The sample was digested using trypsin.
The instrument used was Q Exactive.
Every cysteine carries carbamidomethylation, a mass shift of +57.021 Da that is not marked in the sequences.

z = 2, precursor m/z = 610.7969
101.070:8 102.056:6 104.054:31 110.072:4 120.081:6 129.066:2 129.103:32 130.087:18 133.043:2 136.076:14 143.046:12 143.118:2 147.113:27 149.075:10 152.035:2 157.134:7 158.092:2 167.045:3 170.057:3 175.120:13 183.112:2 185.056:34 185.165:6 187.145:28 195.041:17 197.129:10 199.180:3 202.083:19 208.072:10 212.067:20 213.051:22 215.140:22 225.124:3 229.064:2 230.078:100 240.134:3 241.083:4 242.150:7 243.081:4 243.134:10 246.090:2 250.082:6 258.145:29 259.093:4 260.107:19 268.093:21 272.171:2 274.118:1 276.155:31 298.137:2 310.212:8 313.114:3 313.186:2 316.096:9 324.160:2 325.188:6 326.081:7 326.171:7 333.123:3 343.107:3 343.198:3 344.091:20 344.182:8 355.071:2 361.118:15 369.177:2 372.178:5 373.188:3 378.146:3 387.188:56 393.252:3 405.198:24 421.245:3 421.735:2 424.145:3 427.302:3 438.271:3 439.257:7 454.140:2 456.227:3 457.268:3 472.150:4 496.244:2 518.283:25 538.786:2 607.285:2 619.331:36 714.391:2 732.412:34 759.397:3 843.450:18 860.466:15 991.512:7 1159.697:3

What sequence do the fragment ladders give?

The precursor m/z of 610.7969 at charge 2+ translates to a neutral mass of 1219.579 Da.

y series from the C-terminal end, starting value H2O + H+ (19.018):
y1 147.113: +128.095 = K
y2 276.155: +129.042 = E
y3 405.198: +129.043 = E
y4 518.283: +113.085 = L/I
y5 619.331: +101.048 = T
y6 732.412: +113.081 = L/I
y7 860.466: +128.054 = Q
y8 991.512: +131.046 = M
Beyond the last y ion, up to the whole peptide (MH+): 229.07 = a gap that may be D + N (this step gives no order)

b series, reading in from the N-terminus, initial value a proton (1.007):
b2 230.078: +229.071 = a gap that may be D + N (this step gives no order)
b3 361.118: +131.040 = M

Result: (229.071 Da)MQLTLEEK, incomplete where a mass is shown. L stands for leucine or isoleucine, which have the same mass.

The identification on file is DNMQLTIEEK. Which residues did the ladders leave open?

DN weighs 229.070, for the gap of 229.071.
Whole peptide: calculated 1219.575 Da, measured 1219.579.

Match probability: 0.99
Interpreted peaks: b(2)+ at 230.078, y(3)-H2O+ at 387.188, y(5)+ at 619.331, y(6)+ at 732.412, y(1)-H2O+ at 129.103, y(2)+ at 276.155, imm M at 104.054, y(2)-H2O+ at 258.145, int(LT-CO) at 187.145, y(1)+ at 147.113, y(4)+ at 518.283, y(3)+ at 405.198, b(2)-NH3+ at 213.051, int(LT) at 215.140, b(2)-H2O+ at 212.067, b(3)-NH3+ at 344.091, int(MQ) at 260.107, a(2)+ at 202.083, y(7)-NH3+ at 843.450, y(1)-NH3+ at 130.087, b(3)+ at 361.118, y(7)+ at 860.466, int(LT-H2O) at 197.129, int(IE) at 243.134, imm Q at 101.070, int(TIE) at 344.182, int(QL) at 242.150, int(TIE-H2O) at 326.171, y(8)+ at 991.512, imm E at 102.056, int(QLT-H2O) at 325.188, int(IEE) at 372.178, int(EE) at 259.093, b(4)-NH3+ at 472.150, int(EE-H2O) at 241.083, a(3)+ at 333.123, int(QLT) at 343.198, b(3)-H2O+ at 343.107, int(MQL) at 373.188, int(IE-H2O) at 225.124, int(LTIE) at 457.268, int(NM) at 246.090, y(7)-H2O++ at 421.735